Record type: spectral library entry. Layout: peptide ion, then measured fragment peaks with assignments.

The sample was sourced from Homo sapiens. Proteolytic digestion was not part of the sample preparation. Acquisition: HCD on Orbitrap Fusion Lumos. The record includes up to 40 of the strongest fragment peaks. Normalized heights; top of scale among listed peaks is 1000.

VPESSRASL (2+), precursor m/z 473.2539
(110.071 13), (112.050 11),
(120.081 16), (129.102 44),
(132.102 18) "y1", (136.062 24),
(136.076 23), (157.097 13),
(169.134 72) "a2", (182.081 24),
(197.128 38) "b2", (199.108 86) "int(PE-28)",
(219.134 11) "y2", (227.103 108) "int(PE)",
(273.144 14), (312.048 10),
(314.135 15) "int(PES)", (326.171 13) "b3",
(358.172 43), (367.178 50),
(414.714 111) "y8-18^2+", (423.719 1000) "y8^2+",
(446.273 11) "y4", (533.305 37) "y5",
(545.268 15), (612.334 13),
(620.337 402) "y6", (628.306 20) "int(PESSRA)",
(636.294 14), (638.325 15) "b6-18",
(715.336 15), (731.367 39) "y7-18",
(749.379 497) "y7", (846.432 281) "y8"
P(correct): 0.99

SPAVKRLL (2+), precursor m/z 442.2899
(129.102 103), (132.102 50) "y1",
(136.076 43), (141.102 59) "int(PA-28)",
(143.118 47), (157.097 362) "a2",
(169.097 92) "int(PA)", (185.092 320) "b2",
(201.123 54), (238.119 125) "b3-18",
(256.129 253) "b3", (319.615 75),
(320.661 63), (327.204 53) "a4",
(328.620 48), (342.232 70),
(350.247 233) "y6^2+", (353.740 68),
(355.198 48) "b4", (362.744 47),
(362.781 49), (376.742 63) "b7^2+",
(376.779 61), (384.662 47),
(385.163 263), (385.747 183),
(398.774 935) "y7^2+", (401.287 92) "y3",
(427.285 50), (427.728 93),
(433.285 170) "prec-18^2+", (529.382 536) "y4",
(557.239 53), (628.451 661) "y5",
(638.223 50), (671.263 68),
(672.267 153), (699.488 1000) "y6",
(769.319 225), (796.541 86) "y7"
P(correct): 0.99

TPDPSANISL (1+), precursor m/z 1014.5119
(171.113 178) "a2", (199.108 155) "b2",
(200.139 130), (213.087 270) "int(PD)",
(238.119 184) "int(PSA-18)", (256.129 204) "int(PSA)",
(296.124 128), (314.134 376) "b3",
(353.145 223), (370.172 787) "int(PSAN)",
(450.198 157), (455.261 289),
(466.229 157), (468.209 226) "int(PDPSA)",
(480.209 150) "b5-18", (483.256 723) "int(PSANI)",
(485.199 219), (498.219 292) "b5",
(541.261 227) "a6", (551.247 429) "b6-18",
(553.262 132), (569.257 403) "b6",
(570.288 165) "int(PSANIS)", (582.252 249) "int(PDPSAN)",
(598.283 222), (638.278 198),
(648.261 191), (665.289 404) "b7-18",
(666.273 524) "b7-17", (683.300 1000) "b7",
(684.358 127) "y7-17", (695.336 187),
(701.384 580) "y7", (751.362 132),
(768.389 428) "a8", (778.375 194) "b8-18",
(779.358 225) "b8-17", (796.383 581) "b8",
(883.416 174) "b9", (950.453 370)
P(correct): 0.99

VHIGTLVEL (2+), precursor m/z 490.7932
(120.081 134), (132.102 524) "y1",
(133.065 142), (166.086 132),
(183.149 164), (189.123 123),
(197.128 274), (211.144 154),
(226.118 263), (229.118 104),
(237.135 209) "b2", (243.134 833) "y2-18",
(339.204 139), (350.219 165) "b3",
(376.742 138), (385.231 169),
(391.209 95), (416.262 242),
(425.761 166), (434.274 1000),
(508.288 172) "b5", (524.296 114),
(529.346 343), (593.373 121) "a6",
(603.361 281) "b6-18", (621.373 799) "b6",
(642.431 610), (649.355 102),
(672.407 115), (692.445 97) "a7",
(707.443 105), (720.440 496) "b7",
(721.466 173), (734.433 102),
(735.434 308), (770.489 451),
(792.511 148), (848.520 107),
(849.481 210) "b8", (867.541 170)
P(correct): 0.99